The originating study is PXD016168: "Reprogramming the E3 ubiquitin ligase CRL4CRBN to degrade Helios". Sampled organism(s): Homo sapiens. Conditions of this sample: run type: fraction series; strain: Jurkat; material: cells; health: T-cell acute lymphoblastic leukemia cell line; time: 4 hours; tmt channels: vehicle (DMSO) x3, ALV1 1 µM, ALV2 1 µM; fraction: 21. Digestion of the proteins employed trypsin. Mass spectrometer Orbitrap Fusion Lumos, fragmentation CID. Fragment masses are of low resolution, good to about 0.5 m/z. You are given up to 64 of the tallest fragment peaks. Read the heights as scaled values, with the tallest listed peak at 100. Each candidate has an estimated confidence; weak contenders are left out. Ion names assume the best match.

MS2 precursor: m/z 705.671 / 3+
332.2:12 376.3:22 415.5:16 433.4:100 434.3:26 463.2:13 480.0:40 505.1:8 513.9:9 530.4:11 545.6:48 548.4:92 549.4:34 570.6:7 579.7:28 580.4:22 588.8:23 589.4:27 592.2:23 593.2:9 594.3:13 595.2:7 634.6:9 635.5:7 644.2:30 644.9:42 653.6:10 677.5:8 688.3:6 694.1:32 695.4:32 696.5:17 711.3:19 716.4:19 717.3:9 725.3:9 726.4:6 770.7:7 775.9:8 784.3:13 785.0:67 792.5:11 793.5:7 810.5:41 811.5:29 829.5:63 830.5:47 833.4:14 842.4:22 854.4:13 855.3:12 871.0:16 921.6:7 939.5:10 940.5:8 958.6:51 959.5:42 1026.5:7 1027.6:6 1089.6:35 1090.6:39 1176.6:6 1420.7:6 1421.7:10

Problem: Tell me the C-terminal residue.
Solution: K = lysine.

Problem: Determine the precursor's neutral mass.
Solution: 2113.991 Da; that is (m/z − 1.00728) times 3.

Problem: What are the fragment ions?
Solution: 376.3 [y1]; 433.4 [y2]; 434.3 [y2 M+1]; 480.0 [b7++]; 513.9 [y7++]; 530.4 [y3-H2O]; 545.6 [b8++]; 548.4 [y3]; 549.4 [y3 M+1]; 579.7 [y8++ or b9-H2O++]; 588.8 [b9++]; 644.2 [y9++ or b10-H2O++]; 653.6 [b10++]; 677.5 [y4-H2O]; 688.3 [a5]; 695.4 [y4]; 696.5 [y4 M+1]; 711.3 [b11++]; 716.4 [b5]; 717.3 [b5 M+1]; 792.5 [y5-H2O]; 810.5 [y5]; 829.5 [b6]; 921.6 [y6-H2O]; 939.5 [y6]; 958.6 [b7]; 1026.5 [y7]; 1089.6 [b8]; 1176.6 [b9]; 1420.7 [b11]

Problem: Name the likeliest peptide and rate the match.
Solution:
1. [TMT6plex]-GEDNAIEMSEDFDGK[TMT6plex] 99%

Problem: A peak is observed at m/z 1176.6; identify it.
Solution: Ion b9 is the peak at m/z 1176.6: the first 9 residues (GEDNAIEMS), charge 1+.

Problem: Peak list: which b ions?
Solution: b5, b6, b7, b8, b9, b10 and b11.

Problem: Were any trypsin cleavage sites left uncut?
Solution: None.